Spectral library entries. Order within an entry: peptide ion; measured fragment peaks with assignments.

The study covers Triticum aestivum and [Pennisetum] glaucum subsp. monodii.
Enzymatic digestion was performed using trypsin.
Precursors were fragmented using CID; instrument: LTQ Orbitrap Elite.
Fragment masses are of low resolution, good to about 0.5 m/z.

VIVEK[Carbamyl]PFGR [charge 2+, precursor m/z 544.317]
175.07 : 0.033 y1+
185.00 : 0.142
213.02 : 0.199 b2+
229.14 : 0.065
267.21 : 0.032
312.08 : 0.068
324.14 : 0.041
343.10 : 0.040
360.29 : 0.051
361.32 : 0.042
400.19 : 0.089
413.40 : 0.072
416.67 : 0.206
417.32 : 0.107
420.90 : 0.088
429.09 : 0.032
429.94 : 0.100
437.07 : 0.056
438.33 : 1.000 y7++
441.28 : 0.074 b4+
442.28 : 0.054
456.14 : 0.037
458.29 : 0.055 y4-H2O+
470.45 : 0.038
473.22 : 0.046
476.27 : 0.696 y4+
477.25 : 0.188 y4+ isotope
482.94 : 0.040
494.84 : 0.072
498.21 : 0.035
499.37 : 0.037
500.45 : 0.148
501.38 : 0.045
509.16 : 0.057
511.90 : 0.092
513.25 : 0.082
514.24 : 0.095
517.45 : 0.034
569.23 : 0.035
595.34 : 0.070 b5-NH3+
604.24 : 0.034
612.38 : 0.115 b5+
613.42 : 0.040 b5+ isotope
623.58 : 0.042
631.29 : 0.053
632.38 : 0.051
644.58 : 0.044
647.43 : 0.197 y5+
648.50 : 0.062 y5+ isotope
670.54 : 0.045
700.51 : 0.033
702.63 : 0.052
722.35 : 0.034
723.20 : 0.059
726.34 : 0.032
744.49 : 0.102
745.48 : 0.041
776.40 : 0.283 y6+
777.42 : 0.090 y6+ isotope
857.58 : 0.087
858.53 : 0.102 y7-NH3+
859.44 : 0.037 y7-NH3+ isotope
875.52 : 0.466 y7+
876.48 : 0.198 y7+ isotope
Chance of being right: 90%